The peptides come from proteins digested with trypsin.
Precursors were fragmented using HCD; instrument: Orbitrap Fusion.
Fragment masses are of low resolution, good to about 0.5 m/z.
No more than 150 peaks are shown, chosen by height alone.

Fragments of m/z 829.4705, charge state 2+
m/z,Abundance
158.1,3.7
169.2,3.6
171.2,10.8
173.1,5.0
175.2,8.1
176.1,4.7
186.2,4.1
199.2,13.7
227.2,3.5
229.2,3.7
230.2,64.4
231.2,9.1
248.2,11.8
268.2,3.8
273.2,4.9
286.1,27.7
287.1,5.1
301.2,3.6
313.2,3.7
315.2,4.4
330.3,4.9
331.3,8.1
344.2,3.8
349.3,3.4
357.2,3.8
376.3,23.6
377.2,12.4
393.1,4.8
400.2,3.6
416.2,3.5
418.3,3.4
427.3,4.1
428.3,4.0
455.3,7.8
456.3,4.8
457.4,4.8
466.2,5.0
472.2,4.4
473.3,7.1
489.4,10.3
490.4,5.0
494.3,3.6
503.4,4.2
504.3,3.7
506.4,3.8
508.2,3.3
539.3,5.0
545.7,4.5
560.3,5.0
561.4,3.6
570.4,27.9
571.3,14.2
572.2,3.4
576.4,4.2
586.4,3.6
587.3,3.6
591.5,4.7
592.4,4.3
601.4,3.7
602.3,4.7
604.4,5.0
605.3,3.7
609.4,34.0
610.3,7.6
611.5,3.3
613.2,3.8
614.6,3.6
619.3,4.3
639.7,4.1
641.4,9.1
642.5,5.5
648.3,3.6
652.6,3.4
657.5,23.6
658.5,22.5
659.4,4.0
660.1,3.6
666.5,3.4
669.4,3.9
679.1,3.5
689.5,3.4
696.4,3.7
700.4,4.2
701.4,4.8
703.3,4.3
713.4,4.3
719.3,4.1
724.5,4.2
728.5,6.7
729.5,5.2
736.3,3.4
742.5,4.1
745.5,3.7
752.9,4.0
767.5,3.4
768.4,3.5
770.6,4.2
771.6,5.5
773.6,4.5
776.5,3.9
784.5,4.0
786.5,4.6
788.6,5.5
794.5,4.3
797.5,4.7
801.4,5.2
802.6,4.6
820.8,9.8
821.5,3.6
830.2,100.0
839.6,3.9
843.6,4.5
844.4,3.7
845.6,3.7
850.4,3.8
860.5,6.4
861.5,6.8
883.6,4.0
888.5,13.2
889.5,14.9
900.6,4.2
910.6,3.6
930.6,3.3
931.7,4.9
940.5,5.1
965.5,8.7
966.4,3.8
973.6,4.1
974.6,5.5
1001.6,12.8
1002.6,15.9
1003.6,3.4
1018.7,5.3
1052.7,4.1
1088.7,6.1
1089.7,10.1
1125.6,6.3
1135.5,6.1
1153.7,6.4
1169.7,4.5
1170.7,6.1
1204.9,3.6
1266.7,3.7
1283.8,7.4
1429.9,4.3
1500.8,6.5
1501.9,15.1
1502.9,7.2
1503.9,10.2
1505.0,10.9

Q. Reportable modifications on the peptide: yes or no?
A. Yep: a TMT 6/10/11-plex tag on the N-terminus, carbamidomethylation on C6 and a TMT 6/10/11-plex tag on K11.

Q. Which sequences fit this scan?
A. (tmt)-PQDASC(cam)LPALK(tmt) - 0.99

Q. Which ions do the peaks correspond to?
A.
* 376.3 = y1+
* 427.3 = a2+
* 455.3 = b2+
* 489.4 = y2+
* 570.4 = b3+
* 571.3 = b3+ isotope
* 641.4 = b4+
* 657.5 = y4+
* 700.4 = a5+
* 728.5 = b5+
* 770.6 = y5+
* 820.8 = p-H2O++
* 888.5 = b6+
* 930.6 = y6+
* 973.6 = a7+
* 1001.6 = b7+
* 1088.7 = y8+
* 1169.7 = b9+

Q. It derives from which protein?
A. Presequence protease, mitochondrial (PITRM1, Q5JRX3), residues 551 to 561.

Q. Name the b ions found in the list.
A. b2, b3, b4, b5, b6, b7 and b9.

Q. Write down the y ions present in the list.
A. y1, y2, y4, y5, y6 and y8.